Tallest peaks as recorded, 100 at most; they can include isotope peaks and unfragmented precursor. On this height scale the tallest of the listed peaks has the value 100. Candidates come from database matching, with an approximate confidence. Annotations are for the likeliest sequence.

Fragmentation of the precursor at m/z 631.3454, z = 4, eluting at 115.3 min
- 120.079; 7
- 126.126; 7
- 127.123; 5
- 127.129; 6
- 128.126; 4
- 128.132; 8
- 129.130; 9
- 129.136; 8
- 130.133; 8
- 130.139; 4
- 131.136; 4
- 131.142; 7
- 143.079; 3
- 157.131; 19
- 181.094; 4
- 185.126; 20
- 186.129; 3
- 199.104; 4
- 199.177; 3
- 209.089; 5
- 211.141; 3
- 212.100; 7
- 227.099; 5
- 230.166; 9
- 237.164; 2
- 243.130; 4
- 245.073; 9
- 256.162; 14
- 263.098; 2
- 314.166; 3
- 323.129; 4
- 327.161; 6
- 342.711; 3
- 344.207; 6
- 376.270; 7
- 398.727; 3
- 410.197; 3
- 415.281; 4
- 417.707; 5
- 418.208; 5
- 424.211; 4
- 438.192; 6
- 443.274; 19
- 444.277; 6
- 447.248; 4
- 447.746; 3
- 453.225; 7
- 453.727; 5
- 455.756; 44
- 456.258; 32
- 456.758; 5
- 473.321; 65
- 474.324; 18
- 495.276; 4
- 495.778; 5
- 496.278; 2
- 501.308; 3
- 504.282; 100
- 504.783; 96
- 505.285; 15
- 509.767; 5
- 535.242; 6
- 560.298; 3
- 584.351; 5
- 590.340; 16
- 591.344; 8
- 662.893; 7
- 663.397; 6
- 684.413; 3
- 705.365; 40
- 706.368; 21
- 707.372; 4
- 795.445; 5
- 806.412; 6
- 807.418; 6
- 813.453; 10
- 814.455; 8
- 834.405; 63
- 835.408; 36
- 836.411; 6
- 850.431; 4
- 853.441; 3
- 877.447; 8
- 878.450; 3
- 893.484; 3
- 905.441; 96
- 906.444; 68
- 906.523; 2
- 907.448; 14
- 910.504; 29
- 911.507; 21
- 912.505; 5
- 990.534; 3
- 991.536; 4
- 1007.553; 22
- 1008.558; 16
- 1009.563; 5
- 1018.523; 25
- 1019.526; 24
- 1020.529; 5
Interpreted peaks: 376.27 y1 +K[TMT6plex] | 473.32 y2 +P | 237.16 y2^2 | 684.41 y4 +T[Dehydrated]Q | 342.71 y4^2 | 813.45 y5 +E | 910.50 y6 +P | 455.76 y6^2 | 1007.55 y7 +P | 504.28 y7^2 | 344.21 b1 +[TMT6plex]-N | 443.27 b2 +V | 590.34 b3 +F | 705.37 b4 +D | 834.41 b5 +E | 905.44 b6 +A | 1018.52 b7 +I | 584.35 y3-NH3 | 795.45 y5-H2O | 893.48 y6-NH3 | 990.53 y7-NH3 | 495.28 y7-H2O^2 | 415.28 a2 | 806.41 a5 | 877.45 a6 | 143.08 internal AA | 157.13 internal AI-CO | 185.13 internal AI | 199.10 internal EP-CO | 209.09 internal EP-H2O | 212.10 internal T[Dehydrated]Q | 227.10 internal EP | 243.13 internal LE | 245.07 internal DE | 256.16 internal LAA | 263.10 internal FD | 314.17 internal EAI | 438.19 internal PET[Dehydrated]Q | 535.24 internal PPET[Dehydrated]Q | 120.08 immonium F | 230.17 cleaved tag | 126.13 reporter ion | 127.12 reporter ion | 127.13 reporter ion | 128.13 reporter ion | 128.13 reporter ion | 129.13 reporter ion | 129.14 reporter ion | 130.13 reporter ion | 130.14 reporter ion | 131.14 reporter ion | 131.14 reporter ion | 186.13 internal AI isotope | 444.28 b2 isotope | 456.26 y6^2 isotope | 456.76 y6^2 2nd isotope | 474.32 y2 isotope | 495.78 y7-H2O^2 isotope | 496.28 y7-H2O^2 2nd isotope | 504.78 y7^2 isotope | 505.29 y7^2 2nd isotope | 591.34 b3 isotope | 706.37 b4 isotope | 707.37 b4 2nd isotope | 807.42 a5 isotope | 814.46 y5 isotope | 835.41 b5 isotope | 836.41 b5 2nd isotope | 878.45 a6 isotope | 906.44 b6 isotope | 907.45 b6 2nd isotope | 911.51 y6 isotope | 912.51 y6 2nd isotope | 1008.56 y7 isotope | 1009.56 y7 2nd isotope | 1019.53 b7 isotope | 1020.53 b7 2nd isotope
Proposed peptide: [TMT6plex]-NVFDEAILAALEPPET[Dehydrated]QPK[TMT6plex]
Posterior probability: 85%
Molecular formula: C110[13C]8H186N24[15N]2O34 | Matched intensity: 93% | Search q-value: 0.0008 | From protein: Isoform 1 of Cell division control protein 42 homolog (Cdc42, P60766-1) | Species: Mus musculus | Observed mass: 2521.352 Da | Residues the ladder does not order: L8-E12, T16-Q17

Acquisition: This sample is of Mus musculus origin. Experimental condition: run type: fraction series; material: striatum; mixed conditions: vehicle + L-dopa and sitagliptin + L-dopa; fraction: fraction 01. Protein digestion was performed with trypsin. Instrument: Orbitrap Exploris 240; fragmentation: HCD.